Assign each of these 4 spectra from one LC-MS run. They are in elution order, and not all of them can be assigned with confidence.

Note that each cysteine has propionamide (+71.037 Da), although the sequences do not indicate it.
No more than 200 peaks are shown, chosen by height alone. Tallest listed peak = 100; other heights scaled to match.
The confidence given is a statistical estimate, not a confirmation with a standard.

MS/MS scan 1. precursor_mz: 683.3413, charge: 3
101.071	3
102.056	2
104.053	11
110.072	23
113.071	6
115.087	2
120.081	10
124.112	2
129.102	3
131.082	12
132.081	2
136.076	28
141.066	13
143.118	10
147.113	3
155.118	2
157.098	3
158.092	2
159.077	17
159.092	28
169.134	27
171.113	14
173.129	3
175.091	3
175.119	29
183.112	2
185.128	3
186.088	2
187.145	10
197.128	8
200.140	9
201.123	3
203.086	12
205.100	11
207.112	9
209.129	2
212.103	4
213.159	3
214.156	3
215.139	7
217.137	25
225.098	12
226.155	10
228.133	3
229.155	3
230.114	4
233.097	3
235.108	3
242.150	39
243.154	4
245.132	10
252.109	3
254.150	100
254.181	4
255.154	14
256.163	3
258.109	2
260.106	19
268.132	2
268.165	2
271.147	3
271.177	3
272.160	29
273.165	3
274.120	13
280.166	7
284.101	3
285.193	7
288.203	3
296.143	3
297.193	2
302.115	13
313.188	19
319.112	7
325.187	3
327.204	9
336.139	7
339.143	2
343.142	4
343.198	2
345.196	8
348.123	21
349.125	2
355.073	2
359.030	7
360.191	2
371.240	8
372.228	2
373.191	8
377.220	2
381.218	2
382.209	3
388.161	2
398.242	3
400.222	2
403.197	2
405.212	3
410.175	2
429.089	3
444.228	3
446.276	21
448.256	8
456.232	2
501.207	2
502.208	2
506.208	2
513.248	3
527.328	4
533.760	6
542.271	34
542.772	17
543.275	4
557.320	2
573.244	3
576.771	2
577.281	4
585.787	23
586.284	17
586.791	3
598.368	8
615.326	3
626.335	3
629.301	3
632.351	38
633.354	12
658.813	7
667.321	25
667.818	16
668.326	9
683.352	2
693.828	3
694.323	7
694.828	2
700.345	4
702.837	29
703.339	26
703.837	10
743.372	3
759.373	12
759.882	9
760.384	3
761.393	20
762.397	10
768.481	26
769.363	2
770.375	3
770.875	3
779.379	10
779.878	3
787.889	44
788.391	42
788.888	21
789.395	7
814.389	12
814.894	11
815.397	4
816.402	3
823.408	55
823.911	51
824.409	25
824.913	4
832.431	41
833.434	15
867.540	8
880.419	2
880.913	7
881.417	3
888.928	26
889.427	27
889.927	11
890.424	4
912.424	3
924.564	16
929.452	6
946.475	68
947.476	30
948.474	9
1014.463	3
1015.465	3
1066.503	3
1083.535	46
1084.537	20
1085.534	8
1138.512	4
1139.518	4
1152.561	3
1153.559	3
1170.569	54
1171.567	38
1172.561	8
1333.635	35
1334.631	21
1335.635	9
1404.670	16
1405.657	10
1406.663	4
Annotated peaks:
m/z 175.12: y1 +R
m/z 288.20: y2 +I
m/z 446.28: y4 +GT
m/z 632.35: y5 +W
m/z 761.39: y6 +E
m/z 832.43: y7 +A
m/z 946.48: y8 +N
m/z 1083.54: y9 +H
m/z 542.27: y9++
m/z 1170.57: y10 +S
m/z 585.79: y10++
m/z 1333.64: y11 +Y
m/z 667.32: y11++
m/z 1404.67: y12 +A
m/z 702.84: y12++
m/z 759.37: y13++ +L
m/z 787.89: y14++ +G
m/z 823.41: y15++ +A
m/z 888.93: y16++ +M
m/z 159.08: b2 +GT
m/z 272.16: b3 +L
m/z 880.91: b17++
m/z 158.09: y1-NH3
m/z 271.18: y2-NH3
m/z 371.24: y3-H2O
m/z 372.23: y3-NH3
m/z 615.33: y5-NH3
m/z 929.45: y8-NH3
m/z 1066.50: y9-NH3
m/z 533.76: y9-NH3++
m/z 1152.56: y10-H2O
m/z 693.83: y12-H2O++
m/z 694.32: y12-NH3++
m/z 779.38: y14-NH3++
m/z 880.42: y16-NH3++
m/z 141.07: b2-H2O
m/z 254.15: b3-H2O
m/z 456.23: b5-H2O
m/z 513.25: b6-H2O
m/z 626.34: b7-H2O
m/z 131.08: a2
m/z 143.12: int. GL-CO
m/z 171.11: int. GL
m/z 175.09: int. MA-CO
m/z 185.13: int. LA
m/z 186.09: int. NA
m/z 187.15: int. TL-CO
m/z 197.13: int. TL-H2O
m/z 203.09: int. MA
m/z 207.11: int. AY-CO
m/z 215.14: int. TL
m/z 217.14: int. LM-CO
m/z 225.10: int. SH
m/z 235.11: int. AY
m/z 242.15: int. AGL
m/z 245.13: int. LM
m/z 252.11: int. HN
m/z 260.11: int. MAG
m/z 313.19: int. AGLA
m/z 339.14: int. SHN
m/z 373.19: int. LMAG
m/z 388.16: int. YSH
m/z 405.21: int. GLAY
m/z 501.21: int. NAEW
m/z 502.21: int. YSHN
m/z 102.06: imm E
m/z 104.05: imm M
m/z 110.07: imm H
m/z 136.08: imm Y
m/z 159.09: imm W
m/z 243.15: int. AGL isotope
m/z 255.15: b3-H2O isotope
m/z 273.17: b3 isotope
m/z 542.77: y9++ isotope
m/z 543.28: y9++ 2nd isotope
m/z 586.28: y10++ isotope
m/z 586.79: y10++ 2nd isotope
m/z 633.35: y5 isotope
m/z 667.82: y11++ isotope
m/z 694.83: y12-NH3++ isotope
m/z 703.34: y12++ isotope
m/z 703.84: y12++ 2nd isotope
m/z 762.40: y6 isotope
m/z 779.88: y14-NH3++ isotope
m/z 788.39: y14++ isotope
m/z 788.89: y14++ 2nd isotope
m/z 789.40: y14++ 3rd isotope
m/z 823.91: y15++ isotope
m/z 824.41: y15++ 2nd isotope
m/z 824.91: y15++ 3rd isotope
m/z 833.43: y7 isotope
m/z 881.42: b17++ isotope
m/z 889.43: y16++ isotope
m/z 889.93: y16++ 2nd isotope
m/z 890.42: y16++ 3rd isotope
m/z 947.48: y8 isotope
m/z 948.47: y8 2nd isotope
m/z 1084.54: y9 isotope
m/z 1085.53: y9 2nd isotope
m/z 1153.56: y10-H2O isotope
m/z 1171.57: y10 isotope
m/z 1172.56: y10 2nd isotope
m/z 1334.63: y11 isotope
m/z 1335.64: y11 2nd isotope
Match: GTLMAGLAYSHNAEWGTIR (possible); alternatively GTLMAGLAYSHNAEWGTLR (possible)
Leucine and isoleucine cannot be told apart here.
Measured neutral mass: 2047.002 Da

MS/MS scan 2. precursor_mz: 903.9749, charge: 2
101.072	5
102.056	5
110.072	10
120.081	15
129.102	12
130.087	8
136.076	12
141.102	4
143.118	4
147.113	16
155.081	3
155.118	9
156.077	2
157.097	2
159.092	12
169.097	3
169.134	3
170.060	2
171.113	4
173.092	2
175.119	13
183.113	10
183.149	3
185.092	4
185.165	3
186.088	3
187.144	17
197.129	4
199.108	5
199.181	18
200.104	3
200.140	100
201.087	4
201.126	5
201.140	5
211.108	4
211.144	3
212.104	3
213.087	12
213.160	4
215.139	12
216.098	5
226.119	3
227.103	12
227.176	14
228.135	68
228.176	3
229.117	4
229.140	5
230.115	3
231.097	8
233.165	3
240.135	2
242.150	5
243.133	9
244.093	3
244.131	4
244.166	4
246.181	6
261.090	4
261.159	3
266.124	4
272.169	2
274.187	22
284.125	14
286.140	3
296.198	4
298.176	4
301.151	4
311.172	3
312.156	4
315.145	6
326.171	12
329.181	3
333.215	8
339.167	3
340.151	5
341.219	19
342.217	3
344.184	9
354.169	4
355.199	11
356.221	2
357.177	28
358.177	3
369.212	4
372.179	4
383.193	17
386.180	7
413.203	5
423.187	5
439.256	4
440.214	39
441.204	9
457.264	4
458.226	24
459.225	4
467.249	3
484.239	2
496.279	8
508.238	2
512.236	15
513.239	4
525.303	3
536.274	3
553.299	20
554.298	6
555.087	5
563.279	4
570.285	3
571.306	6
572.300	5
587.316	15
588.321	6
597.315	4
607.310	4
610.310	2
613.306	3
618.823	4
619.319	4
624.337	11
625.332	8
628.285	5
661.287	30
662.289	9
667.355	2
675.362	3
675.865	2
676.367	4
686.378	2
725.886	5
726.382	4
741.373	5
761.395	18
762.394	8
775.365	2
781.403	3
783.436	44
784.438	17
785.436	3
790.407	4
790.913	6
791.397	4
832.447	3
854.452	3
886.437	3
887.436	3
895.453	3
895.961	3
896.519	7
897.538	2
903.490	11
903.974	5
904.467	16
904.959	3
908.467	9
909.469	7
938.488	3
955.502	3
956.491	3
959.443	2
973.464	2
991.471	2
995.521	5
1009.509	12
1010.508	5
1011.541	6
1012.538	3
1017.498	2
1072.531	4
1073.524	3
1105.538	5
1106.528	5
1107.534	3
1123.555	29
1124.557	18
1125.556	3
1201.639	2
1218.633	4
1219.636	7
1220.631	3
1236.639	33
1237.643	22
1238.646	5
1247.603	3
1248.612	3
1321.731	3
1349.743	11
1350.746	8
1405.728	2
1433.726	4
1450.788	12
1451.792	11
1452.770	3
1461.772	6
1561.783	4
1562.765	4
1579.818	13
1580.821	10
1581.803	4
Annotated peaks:
m/z 175.12: y1 +R
m/z 1009.51: y8
m/z 675.36: y11++ +QVL
m/z 725.89: y12++ +T
m/z 1579.82: y13 +E
m/z 790.41: y13++
m/z 228.14: b3 +GGL
m/z 357.18: b4 +E
m/z 458.23: b5 +T
m/z 1433.73: b13
m/z 1561.78: b14 +Q
m/z 781.40: b14++
m/z 1562.77: y13-NH3
m/z 339.17: b4-H2O
m/z 440.21: b5-H2O
m/z 200.14: a3
m/z 329.18: a4
m/z 1405.73: a13
m/z 895.45: parent-NH3++
m/z 903.97: parent++
m/z 326.17: int. LET-H2O
m/z 341.22: int. QVL
m/z 344.18: int. LET
m/z 508.24: int. DYKT
m/z 101.07: imm Q
m/z 102.06: imm E
m/z 136.08: imm Y
m/z 229.14: b3 isotope
m/z 358.18: b4 isotope
m/z 459.23: b5 isotope
m/z 675.87: y11++ isotope
m/z 726.38: y12++ isotope
m/z 790.91: y13++ isotope
m/z 895.96: parent-NH3++ isotope
m/z 1010.51: y8 isotope
m/z 1580.82: y13 isotope
Match: GGLETQVLDYKTQQAR (possible); alternatively GGIETQVIDYKTQQAR (possible)
Leucine and isoleucine cannot be told apart here.
Measured neutral mass: 1805.935 Da

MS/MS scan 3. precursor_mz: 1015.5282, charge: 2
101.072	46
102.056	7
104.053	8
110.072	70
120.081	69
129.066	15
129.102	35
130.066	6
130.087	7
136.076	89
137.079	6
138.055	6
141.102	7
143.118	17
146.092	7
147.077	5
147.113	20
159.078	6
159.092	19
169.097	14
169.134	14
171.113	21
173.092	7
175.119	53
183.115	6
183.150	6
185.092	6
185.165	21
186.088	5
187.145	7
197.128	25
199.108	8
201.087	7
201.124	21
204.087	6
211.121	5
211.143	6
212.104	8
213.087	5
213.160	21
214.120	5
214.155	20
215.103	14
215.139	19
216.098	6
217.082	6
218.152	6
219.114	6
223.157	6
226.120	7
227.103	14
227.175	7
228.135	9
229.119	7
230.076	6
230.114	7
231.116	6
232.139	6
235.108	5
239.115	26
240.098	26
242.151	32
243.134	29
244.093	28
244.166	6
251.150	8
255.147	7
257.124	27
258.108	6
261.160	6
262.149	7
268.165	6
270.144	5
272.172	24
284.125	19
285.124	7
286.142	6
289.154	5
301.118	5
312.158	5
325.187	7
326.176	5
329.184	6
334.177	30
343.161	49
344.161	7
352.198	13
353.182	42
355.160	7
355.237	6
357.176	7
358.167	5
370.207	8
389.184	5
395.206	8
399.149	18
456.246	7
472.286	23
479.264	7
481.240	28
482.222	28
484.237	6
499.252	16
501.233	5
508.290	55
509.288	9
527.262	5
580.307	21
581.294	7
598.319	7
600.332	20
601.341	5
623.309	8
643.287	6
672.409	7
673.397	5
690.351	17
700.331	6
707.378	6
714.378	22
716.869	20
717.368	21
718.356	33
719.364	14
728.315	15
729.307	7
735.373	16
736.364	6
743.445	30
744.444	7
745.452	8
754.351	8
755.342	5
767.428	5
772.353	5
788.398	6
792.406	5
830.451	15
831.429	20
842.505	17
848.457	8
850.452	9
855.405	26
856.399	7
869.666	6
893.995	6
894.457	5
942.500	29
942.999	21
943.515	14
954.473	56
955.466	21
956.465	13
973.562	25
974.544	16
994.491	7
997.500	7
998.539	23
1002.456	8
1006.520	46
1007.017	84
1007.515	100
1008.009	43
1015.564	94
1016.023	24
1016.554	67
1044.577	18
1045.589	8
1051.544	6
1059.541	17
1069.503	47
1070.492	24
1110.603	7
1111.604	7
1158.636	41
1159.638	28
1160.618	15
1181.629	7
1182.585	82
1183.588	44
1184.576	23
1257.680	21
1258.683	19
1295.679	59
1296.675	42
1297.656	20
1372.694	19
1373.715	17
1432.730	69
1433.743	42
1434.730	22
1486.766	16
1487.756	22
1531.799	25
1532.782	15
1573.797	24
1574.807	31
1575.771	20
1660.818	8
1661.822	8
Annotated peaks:
m/z 175.12: y1 +R
m/z 232.14: y2 +G
m/z 395.21: y3 +Y
m/z 508.29: y4 +L
m/z 623.31: y5 +D
m/z 754.35: y6 +M
m/z 855.41: y7 +T
m/z 954.47: y8 +V
m/z 1069.50: y9 +D
m/z 1182.59: y10 +L
m/z 1295.68: y11 +L
m/z 1432.73: y12 +H
m/z 716.87: y12++
m/z 1531.80: y13 +V
m/z 1660.82: y14 +E
m/z 257.12: b2 +QQ
m/z 370.21: b3 +L
m/z 499.25: b4 +E
m/z 598.32: b5 +V
m/z 735.37: b6 +H
m/z 848.46: b7 +L
m/z 942.50: y16-H2O++
m/z 239.12: b2-H2O
m/z 240.10: b2-NH3
m/z 352.20: b3-H2O
m/z 353.18: b3-NH3
m/z 481.24: b4-H2O
m/z 482.22: b4-NH3
m/z 580.31: b5-H2O
m/z 581.29: b5-NH3
m/z 717.37: b6-H2O
m/z 718.36: b6-NH3
m/z 830.45: b7-H2O
m/z 831.43: b7-NH3
m/z 1059.54: b9-NH3
m/z 1158.64: b10-NH3
m/z 101.07: a1
m/z 1006.52: parent-H2O++
m/z 1007.02: parent-NH3++
m/z 183.12: int. VT-H2O
m/z 201.12: int. VT
m/z 214.16: int. QL-CO
m/z 215.10: int. DV
m/z 215.14: int. LE-CO
m/z 223.16: int. HL-CO
m/z 227.18: int. LL
m/z 229.12: int. EV
m/z 242.15: int. QL
m/z 243.13: int. LE
m/z 251.15: int. HL
m/z 334.18: int. LYG
m/z 479.26: int. LEVH
m/z 102.06: imm E
m/z 104.05: imm M
m/z 110.07: imm H
m/z 136.08: imm Y
m/z 137.08: imm Y isotope
m/z 509.29: y4 isotope
m/z 719.36: b6-NH3 isotope
m/z 943.00: y16-H2O++ isotope
m/z 1007.52: parent-NH3++ isotope
m/z 1008.01: parent-NH3++ 2nd isotope
m/z 1159.64: b10-NH3 isotope
m/z 1183.59: y10 isotope
m/z 1296.68: y11 isotope
m/z 1433.74: y12 isotope
m/z 1661.82: y14 isotope
Match: QQLEVHLLDVTMDLYGR (confident)
Formula: C89H144N24O28S
Measured neutral mass: 2029.042 Da

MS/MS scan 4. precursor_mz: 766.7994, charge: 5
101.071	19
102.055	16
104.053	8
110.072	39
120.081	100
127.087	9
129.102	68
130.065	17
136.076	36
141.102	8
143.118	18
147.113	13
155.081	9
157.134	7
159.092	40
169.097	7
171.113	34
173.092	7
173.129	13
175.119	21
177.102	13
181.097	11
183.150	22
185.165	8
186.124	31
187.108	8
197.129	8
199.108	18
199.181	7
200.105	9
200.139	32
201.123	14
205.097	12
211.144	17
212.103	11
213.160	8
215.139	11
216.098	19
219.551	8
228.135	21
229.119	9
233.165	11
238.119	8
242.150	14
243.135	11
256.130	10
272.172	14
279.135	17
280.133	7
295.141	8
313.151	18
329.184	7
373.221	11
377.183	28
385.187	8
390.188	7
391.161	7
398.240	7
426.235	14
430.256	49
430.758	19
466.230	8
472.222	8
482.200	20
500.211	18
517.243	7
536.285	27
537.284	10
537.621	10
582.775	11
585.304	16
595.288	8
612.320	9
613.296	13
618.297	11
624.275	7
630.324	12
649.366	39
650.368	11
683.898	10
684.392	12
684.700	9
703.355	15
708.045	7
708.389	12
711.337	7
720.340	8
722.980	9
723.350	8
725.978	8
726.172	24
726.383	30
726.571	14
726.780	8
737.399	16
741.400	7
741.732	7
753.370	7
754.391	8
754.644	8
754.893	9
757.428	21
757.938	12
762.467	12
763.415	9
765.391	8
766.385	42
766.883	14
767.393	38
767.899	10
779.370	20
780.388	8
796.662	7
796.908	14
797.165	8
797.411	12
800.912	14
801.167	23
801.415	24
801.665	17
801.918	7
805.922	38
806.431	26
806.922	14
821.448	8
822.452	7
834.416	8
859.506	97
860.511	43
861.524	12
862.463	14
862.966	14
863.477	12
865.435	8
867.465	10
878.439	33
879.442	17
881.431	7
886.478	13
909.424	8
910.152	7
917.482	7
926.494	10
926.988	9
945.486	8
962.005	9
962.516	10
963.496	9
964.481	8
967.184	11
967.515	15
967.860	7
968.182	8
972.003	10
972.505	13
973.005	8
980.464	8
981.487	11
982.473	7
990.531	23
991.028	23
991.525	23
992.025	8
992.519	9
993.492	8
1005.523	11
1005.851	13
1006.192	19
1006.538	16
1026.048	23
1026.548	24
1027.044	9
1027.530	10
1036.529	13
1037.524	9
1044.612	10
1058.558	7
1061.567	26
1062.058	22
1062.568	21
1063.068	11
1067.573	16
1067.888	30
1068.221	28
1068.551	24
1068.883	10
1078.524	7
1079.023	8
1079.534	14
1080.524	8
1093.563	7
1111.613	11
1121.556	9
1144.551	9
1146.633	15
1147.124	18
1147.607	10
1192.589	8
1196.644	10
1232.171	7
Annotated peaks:
m/z 175.12: y1 +R
m/z 272.17: y2 +P
m/z 373.22: y3 +T
m/z 536.29: y4 +Y
m/z 649.37: y5 +L
m/z 859.51: y7 +PL
m/z 430.26: y7++
m/z 1044.61: y9 +GK
m/z 737.40: y12++ +DWQ
m/z 805.92: y13++ +H
m/z 862.46: y14++ +I
m/z 926.49: y15++ +Q
m/z 962.01: y16++ +A
m/z 990.53: y17++ +G
m/z 1026.05: y18++ +A
m/z 1061.57: y19++ +A
m/z 708.05: y19+++
m/z 1146.63: y21++ +AV
m/z 821.45: y23+++ +AV
m/z 967.18: y28+++
m/z 1005.52: y29+++ +D
m/z 725.98: y34^5
m/z 205.10: b2 +FG
m/z 517.24: b5 +PTN
m/z 630.32: b6 +I
m/z 720.34: b14++
m/z 917.48: y15-H2O++
m/z 385.19: b4-H2O
m/z 500.21: b5-NH3
m/z 612.32: b6-H2O
m/z 613.30: b6-NH3
m/z 711.34: b14-H2O++
m/z 881.43: b18-H2O++
m/z 945.49: b20-H2O++
m/z 981.49: b21-NH3++
m/z 177.10: a2
m/z 127.09: int. GP-CO
m/z 143.12: int. AV-CO
m/z 155.08: int. GP
m/z 171.11: int. AV
m/z 173.09: int. TA
m/z 181.10: int. PT-H2O
m/z 183.15: int. PL-CO
m/z 186.12: int. GK
m/z 199.11: int. PT
m/z 200.11: int. AQ
m/z 200.14: int. NI-CO
m/z 211.14: int. PL
m/z 216.10: int. TN
m/z 228.14: int. NI
m/z 238.12: int. GPT-H2O
m/z 242.15: int. QI
m/z 256.13: int. GPT
m/z 295.14: int. PTN-H2O
m/z 313.15: int. PTN
m/z 329.18: int. TNI
m/z 426.24: int. PTNI
m/z 101.07: imm Q
m/z 110.07: imm H
m/z 120.08: imm F
m/z 136.08: imm Y
m/z 159.09: imm W
m/z 430.76: y7++ isotope
m/z 537.28: y4 isotope
m/z 650.37: y5 isotope
m/z 726.17: y34^5 isotope
m/z 806.43: y13++ isotope
m/z 860.51: y7 isotope
m/z 862.97: y14++ isotope
m/z 926.99: y15++ isotope
m/z 967.52: y28+++ isotope
m/z 991.03: y17++ isotope
m/z 991.53: y17++ 2nd isotope
m/z 992.03: y17++ 3rd isotope
m/z 1005.85: y29+++ isotope
m/z 1006.19: y29+++ 2nd isotope
m/z 1026.55: y18++ isotope
m/z 1027.04: y18++ 2nd isotope
Match: FGPTNIWDTAAGHAVAVAAGAQIHDWQGKPLLYTPR (confident)
Formula: C176H261N49O48
Measured neutral mass: 3828.961 Da

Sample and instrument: Peptides were produced with trypsin as the protease. Data were collected on Q Exactive.